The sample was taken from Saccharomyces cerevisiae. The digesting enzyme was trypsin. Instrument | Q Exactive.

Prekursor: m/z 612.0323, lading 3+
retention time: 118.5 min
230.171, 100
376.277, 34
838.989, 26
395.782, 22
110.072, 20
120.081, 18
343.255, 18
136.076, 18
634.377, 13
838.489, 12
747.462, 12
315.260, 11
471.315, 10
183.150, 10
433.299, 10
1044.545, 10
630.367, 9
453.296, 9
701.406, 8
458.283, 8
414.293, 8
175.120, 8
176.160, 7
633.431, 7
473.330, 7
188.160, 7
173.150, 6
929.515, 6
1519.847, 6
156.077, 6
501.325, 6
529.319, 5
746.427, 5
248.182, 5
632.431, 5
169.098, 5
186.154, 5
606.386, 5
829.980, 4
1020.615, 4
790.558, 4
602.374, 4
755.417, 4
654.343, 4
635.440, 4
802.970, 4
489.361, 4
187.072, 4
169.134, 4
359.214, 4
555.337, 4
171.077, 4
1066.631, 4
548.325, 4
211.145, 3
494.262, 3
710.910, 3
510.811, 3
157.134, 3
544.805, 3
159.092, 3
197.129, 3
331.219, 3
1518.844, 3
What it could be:
1) (tmt)-LASEAIDDGK(tmt)K(tmt) [0.98]
PTMs: a TMT 6/10/11-plex tag on the N-terminus, a TMT 6/10/11-plex tag on K10 and a TMT 6/10/11-plex tag on K11
Calculated monoisotopic mass: 1833.0816 Da
Mass error: -3.6 ppm
Matched intensity: 47%
Cleavages seen: 9 of 10
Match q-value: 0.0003
Protein's organism: Saccharomyces cerevisiae
Precursor neutral mass: 1833.075 Da
Order not shown by the fragments: G9-K10
Fragment annotation:
mz,ion
376.277,y1
790.558,y3
395.782,y3++
453.296,y4++
1020.615,y5
510.811,y5++
710.910,y9++
746.427,y10++
343.255,b1
414.293,b2
501.325,b3
630.367,b4
701.406,b5
929.515,b7
1044.545,b8
315.260,a1
473.330,a3
602.374,a4
230.171,tag ion